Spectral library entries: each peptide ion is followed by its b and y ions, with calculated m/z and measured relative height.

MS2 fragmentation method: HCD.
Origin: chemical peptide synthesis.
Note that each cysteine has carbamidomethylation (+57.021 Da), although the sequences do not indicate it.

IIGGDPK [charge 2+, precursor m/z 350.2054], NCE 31
147.113	15 = y1;
227.175	35 = b2;
244.166	100 = y2;
293.663	1 = y6++;
341.218	1 = b4;
359.193	1 = y3;
416.214	1 = y4;
456.245	6 = b5;
473.235	45 = y5;
586.320	8 = y6

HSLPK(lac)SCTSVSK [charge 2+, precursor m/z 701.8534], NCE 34
147.113	31 = y1;
225.098	100 = b2;
234.145	58 = y2;
338.182	21 = b3

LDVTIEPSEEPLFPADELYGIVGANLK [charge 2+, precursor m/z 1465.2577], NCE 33
147.113	17 = y1;
229.118	34 = b2;
328.187	12 = b3;
374.240	13 = y3;
429.234	65 = b4;
445.277	14 = y4;
502.298	54 = y5;
601.367	55 = y6;
771.472	47 = y8;
934.536	28 = y9;
1176.662	12 = y11;
1459.779	100 = y14

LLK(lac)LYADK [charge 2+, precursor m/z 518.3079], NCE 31
147.113	59 = y1;
227.175	25 = b2;
262.140	29 = y2;
305.166	3 = y5++;
333.177	28 = y3;
405.224	14 = y6++;
427.292	33 = b3;
461.766	16 = y7++;
496.240	49 = y4;
540.376	1 = b4;
609.324	51 = y5;
703.439	1 = b5;
809.440	100 = y6;
922.524	37 = y7

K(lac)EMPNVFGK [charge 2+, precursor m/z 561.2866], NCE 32
147.113	22 = y1;
204.134	54 = y2;
330.166	100 = b2;
336.655	1 = b5++;
351.203	64 = y3;
396.707	1 = y7++;
450.271	15 = y4;
459.723	1 = b7++;
461.206	40 = b3;
564.314	9 = y5;
661.367	95 = y6;
672.302	7 = b5;
771.371	14 = b6;
792.407	75 = y7;
918.439	1 = b7;
921.450	23 = y8;
975.460	1 = b8

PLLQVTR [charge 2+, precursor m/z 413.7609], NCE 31
175.119	13 = y1;
211.144	45 = b2;
252.150	4 = y4++;
276.167	5 = y2;
308.692	1 = y5++;
324.228	5 = b3;
365.235	1 = y6++;
375.235	12 = y3;
452.287	1 = b4;
503.294	35 = y4;
551.355	1 = b5;
616.378	100 = y5;
729.462	40 = y6

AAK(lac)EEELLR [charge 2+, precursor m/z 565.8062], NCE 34
143.081	10 = b2;
175.119	22 = y1;
288.203	8 = y2;
301.145	2 = b5++;
343.198	27 = b3;
401.287	11 = y3;
422.208	1 = b7++;
472.240	1 = b4;
494.769	23 = y7++;
530.288	3 = y8++;
530.330	17 = y4;
659.372	58 = y5;
788.415	100 = y6;
988.531	41 = y7;
1059.568	4 = y8

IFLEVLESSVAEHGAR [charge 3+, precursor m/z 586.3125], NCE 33
175.119	100 = y1;
261.160	39 = b2;
569.279	14 = y5;
640.316	31 = y6;
739.385	18 = y7;
826.417	21 = y8;
913.449	47 = y9;
1042.491	25 = y10;
1155.575	17 = y11